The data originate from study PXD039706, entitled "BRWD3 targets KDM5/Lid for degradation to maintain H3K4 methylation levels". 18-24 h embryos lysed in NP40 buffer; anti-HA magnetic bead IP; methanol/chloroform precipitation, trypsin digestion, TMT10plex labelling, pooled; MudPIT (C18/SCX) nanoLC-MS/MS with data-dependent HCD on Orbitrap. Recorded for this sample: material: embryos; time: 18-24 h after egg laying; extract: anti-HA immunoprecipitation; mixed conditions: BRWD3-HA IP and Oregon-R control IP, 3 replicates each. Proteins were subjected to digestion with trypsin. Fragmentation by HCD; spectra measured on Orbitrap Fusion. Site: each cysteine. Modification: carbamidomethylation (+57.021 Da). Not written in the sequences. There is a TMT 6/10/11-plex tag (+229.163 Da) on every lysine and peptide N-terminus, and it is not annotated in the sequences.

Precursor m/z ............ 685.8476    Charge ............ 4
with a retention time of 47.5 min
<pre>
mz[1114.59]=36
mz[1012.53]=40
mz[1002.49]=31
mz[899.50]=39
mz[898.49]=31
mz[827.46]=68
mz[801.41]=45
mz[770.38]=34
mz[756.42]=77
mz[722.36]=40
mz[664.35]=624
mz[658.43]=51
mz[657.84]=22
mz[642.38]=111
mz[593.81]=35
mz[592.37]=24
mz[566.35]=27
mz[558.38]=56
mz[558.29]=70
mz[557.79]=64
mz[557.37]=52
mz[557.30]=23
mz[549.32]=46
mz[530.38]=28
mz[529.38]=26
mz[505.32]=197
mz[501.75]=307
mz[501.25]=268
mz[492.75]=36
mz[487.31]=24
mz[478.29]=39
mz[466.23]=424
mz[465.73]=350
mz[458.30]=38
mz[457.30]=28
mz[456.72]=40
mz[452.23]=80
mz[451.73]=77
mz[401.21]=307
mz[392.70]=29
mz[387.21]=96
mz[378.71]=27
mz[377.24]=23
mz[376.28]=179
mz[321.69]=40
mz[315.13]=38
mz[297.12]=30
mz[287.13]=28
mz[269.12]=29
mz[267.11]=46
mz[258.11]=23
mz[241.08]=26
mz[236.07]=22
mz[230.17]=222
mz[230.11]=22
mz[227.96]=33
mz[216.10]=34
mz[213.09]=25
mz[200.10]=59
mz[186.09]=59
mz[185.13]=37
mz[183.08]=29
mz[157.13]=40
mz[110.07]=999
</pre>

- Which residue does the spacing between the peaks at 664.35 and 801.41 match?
  Delta = 137.06; match: histidine (H) (residue mass 137.06).

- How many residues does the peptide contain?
  21 residues.

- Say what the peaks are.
  110.07 imm(H), 157.13 internal AL-CO, 185.13 internal AL, 186.09 internal GQ, 200.10 internal AQ, 216.10 internal TN, 230.11 internal QT, 230.17 whole tag, 258.11 internal QE, 267.11 internal HE, 269.12 internal GQT-H2O, 287.13 internal GQT, 297.12 internal QEG-H2O, 315.13 internal QEG, 321.69 y3++, 376.28 y1+, 377.24 b1+, 378.71 y4++, 401.21 b5++, 456.72 b6-H2O++, 465.73 b6++, 478.29 b2+, 487.31 y2-H2O+, 501.25 b7++, 501.75 b7++ 13C, 505.32 y2+, 549.32 b3+, 557.30 y8++, 557.79 b8++, 558.29 b8++ 13C, 642.38 y3+, 664.35 b4+, 756.42 y4+, 801.41 b5+, 827.46 y5+, 898.49 y6+, 1012.53 y7+

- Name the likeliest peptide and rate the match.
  {"FTADHEALAQEGQTNAANHEK": "confident, 99%"}

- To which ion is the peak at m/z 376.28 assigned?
  m/z 376.28 is y1+: the last residue (K), charge 1+.

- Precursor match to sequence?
  A theoretical m/z of 685.8477 puts the error at -0.2 ppm.

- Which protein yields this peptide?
  Ubiquitin carboxyl-terminal hydrolase (Uch, P35122), residues 140 to 160.